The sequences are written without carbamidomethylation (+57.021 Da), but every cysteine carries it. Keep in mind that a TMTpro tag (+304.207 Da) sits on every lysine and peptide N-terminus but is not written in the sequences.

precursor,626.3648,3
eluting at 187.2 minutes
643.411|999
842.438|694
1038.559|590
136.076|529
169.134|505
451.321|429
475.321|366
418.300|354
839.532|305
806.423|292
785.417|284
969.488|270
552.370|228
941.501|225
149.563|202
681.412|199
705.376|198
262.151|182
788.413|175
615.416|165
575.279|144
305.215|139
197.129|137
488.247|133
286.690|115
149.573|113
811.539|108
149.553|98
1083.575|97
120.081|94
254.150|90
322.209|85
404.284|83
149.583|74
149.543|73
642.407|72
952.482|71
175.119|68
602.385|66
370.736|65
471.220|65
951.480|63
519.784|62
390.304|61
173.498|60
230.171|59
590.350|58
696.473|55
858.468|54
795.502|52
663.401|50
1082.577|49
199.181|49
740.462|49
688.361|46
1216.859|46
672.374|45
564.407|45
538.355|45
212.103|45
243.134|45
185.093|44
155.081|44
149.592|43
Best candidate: LGPAPVPVGPLSPESR
Match probability: 99%
Not ruled out: -
PTMs: only the fixed ones
Calculated mass: 1876.0743 Da
Matched intensity: 57%
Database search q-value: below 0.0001
Peak assignments: [(155.081, "int. GP"), (169.134, "int. PV-28"), (175.119, "y1"), (185.093, "int. SP"), (197.129, "int. PV"), (254.150, "int. PVG"), (262.151, "y2"), (305.215, "whole tag"), (390.304, "a1"), (418.300, "b1"), (471.220, "y4-17"), (475.321, "b2"), (488.247, "y4"), (519.784, "y10(2+)"), (575.279, "y5"), (615.416, "a4"), (643.411, "b4"), (688.361, "y6"), (740.462, "b5"), (785.417, "y7"), (811.539, "a6"), (839.532, "b6"), (842.438, "y8"), (941.501, "y9"), (1038.559, "y10")]

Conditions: Sample origin: Mus musculus. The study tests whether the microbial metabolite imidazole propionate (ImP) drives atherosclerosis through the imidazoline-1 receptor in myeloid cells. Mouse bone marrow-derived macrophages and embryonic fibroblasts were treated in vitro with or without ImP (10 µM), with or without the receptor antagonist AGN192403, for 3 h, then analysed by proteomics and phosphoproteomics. Proteolytic enzyme: trypsin. Spectra from Orbitrap Fusion, fragmentation method HCD.